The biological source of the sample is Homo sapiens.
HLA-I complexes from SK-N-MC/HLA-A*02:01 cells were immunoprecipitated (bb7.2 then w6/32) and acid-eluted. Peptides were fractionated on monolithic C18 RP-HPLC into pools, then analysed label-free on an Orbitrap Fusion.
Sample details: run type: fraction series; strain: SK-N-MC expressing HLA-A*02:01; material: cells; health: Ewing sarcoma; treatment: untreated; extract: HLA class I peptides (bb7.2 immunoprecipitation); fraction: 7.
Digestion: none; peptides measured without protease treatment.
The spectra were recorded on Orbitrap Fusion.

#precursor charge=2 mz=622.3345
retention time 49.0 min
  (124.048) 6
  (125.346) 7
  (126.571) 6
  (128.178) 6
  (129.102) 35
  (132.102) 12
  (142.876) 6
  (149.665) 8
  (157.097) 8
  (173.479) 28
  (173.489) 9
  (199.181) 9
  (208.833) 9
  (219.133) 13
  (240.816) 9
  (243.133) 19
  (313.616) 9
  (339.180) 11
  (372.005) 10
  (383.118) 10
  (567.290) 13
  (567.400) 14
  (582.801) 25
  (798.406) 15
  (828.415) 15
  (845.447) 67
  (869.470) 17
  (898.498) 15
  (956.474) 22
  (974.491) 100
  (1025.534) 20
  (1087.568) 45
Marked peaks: [(129.102, "a2"), (132.102, "y1"), (157.097, "b2"), (219.133, "y2"), (243.133, "internal LE"), (798.406, "b7"), (828.415, "y7-NH3"), (845.447, "y7"), (956.474, "y8-H2O"), (974.491, "y8"), (1025.534, "b9"), (1087.568, "y9")]
Best match: GVLEQDRVQSL
Posterior probability: 99%
Modifications: none; Formula: C52H90N16O19; Theoretical neutral mass: 1242.6568 Da; Precursor mass error: -1.9 ppm; Backbone bonds with an ion: 6 of 10; Protein match: HBS1-like protein (HBS1L, Q9Y450); Location: 118-128; Protein's organism: Homo sapiens; Residues whose order the peaks leave open: G1-V2, Q5-R7, V8-Q9